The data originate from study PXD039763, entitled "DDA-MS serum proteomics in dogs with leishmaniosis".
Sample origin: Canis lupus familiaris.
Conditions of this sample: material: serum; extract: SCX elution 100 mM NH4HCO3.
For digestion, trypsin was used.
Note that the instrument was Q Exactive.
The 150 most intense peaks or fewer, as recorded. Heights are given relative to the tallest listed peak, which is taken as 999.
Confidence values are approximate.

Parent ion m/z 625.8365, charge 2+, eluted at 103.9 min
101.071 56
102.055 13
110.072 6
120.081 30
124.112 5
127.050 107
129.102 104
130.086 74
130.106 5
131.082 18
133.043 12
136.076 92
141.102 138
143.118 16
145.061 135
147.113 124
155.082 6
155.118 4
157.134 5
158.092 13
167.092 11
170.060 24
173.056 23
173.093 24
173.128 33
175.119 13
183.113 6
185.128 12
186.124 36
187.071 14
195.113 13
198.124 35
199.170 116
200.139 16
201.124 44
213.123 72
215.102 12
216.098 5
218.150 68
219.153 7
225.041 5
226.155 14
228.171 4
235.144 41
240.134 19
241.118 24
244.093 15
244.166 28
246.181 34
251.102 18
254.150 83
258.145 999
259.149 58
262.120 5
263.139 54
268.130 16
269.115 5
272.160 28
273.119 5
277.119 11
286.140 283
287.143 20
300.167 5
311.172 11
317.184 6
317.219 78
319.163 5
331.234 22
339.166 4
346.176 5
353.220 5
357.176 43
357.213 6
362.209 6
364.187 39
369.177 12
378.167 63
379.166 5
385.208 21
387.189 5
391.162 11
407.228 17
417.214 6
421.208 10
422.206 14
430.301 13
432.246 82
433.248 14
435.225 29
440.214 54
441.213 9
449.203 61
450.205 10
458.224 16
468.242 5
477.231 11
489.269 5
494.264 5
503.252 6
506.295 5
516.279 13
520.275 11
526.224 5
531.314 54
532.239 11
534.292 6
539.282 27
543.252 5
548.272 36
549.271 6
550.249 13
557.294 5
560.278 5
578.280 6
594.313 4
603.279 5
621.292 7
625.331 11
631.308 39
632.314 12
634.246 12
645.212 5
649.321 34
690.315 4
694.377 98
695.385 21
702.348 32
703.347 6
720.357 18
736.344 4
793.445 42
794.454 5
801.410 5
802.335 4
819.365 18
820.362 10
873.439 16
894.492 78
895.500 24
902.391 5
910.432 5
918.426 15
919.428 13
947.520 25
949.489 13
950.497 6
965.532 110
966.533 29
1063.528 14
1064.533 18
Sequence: (cam)-DLATVYVDAVK
Confidence: 0.60
Alternatives: D(cam)LATVYVDAVK (0.30)
These differ only in where the modification sits.
Neutral mass: 1249.658 Da
Peak annotations (top candidate):
- y1-H2O, 129.102
- y1-NH3, 130.086
- y1-H2O 13C, 130.106
- immonium Y, 136.076
- a1, 145.061
- y1, 147.113
- int. AT-H2O, 155.082
- int. LA-CO, 157.134
- b1, 173.056
- int. AT, 173.093
- int. TV-CO, 173.128
- int. TV-H2O, 183.113
- int. LA, 185.128
- int. DA, 187.071
- int. TV, 201.124
- int. VD, 215.102
- y2-H2O, 228.171
- int. VY-CO, 235.144
- y2, 246.181
- int. ATV-H2O, 254.150
- a2, 258.145
- a2 13C, 259.149
- int. VY, 263.139
- b2-H2O, 268.130
- int. ATV, 272.160
- b2, 286.140
- b2 13C, 287.143
- y3, 317.219
- b3-H2O, 339.166
- int. TVY-H2O, 346.176
- b3, 357.176
- int. VYV, 362.209
- int. TVY, 364.187
- int. YVD, 378.167
- int. VDAV, 385.208
- y4, 432.246
- y4 13C, 433.248
- int. ATVY, 435.225
- b4-H2O, 440.214
- b4-H2O 13C, 441.213
- int. YVDA, 449.203
- int. YVDA 13C, 450.205
- b4, 458.224
- y5, 531.314
- b5-H2O, 539.282
- b5, 557.294
- y6, 694.377
- y6 13C, 695.385
- b6-H2O, 702.348
- b6-H2O 13C, 703.347
- b6, 720.357
- y7, 793.445
- y7 13C, 794.454
- b7-H2O, 801.410
- y8, 894.492
- y8 13C, 895.500
- y9-H2O, 947.520
- y9, 965.532
- y9 13C, 966.533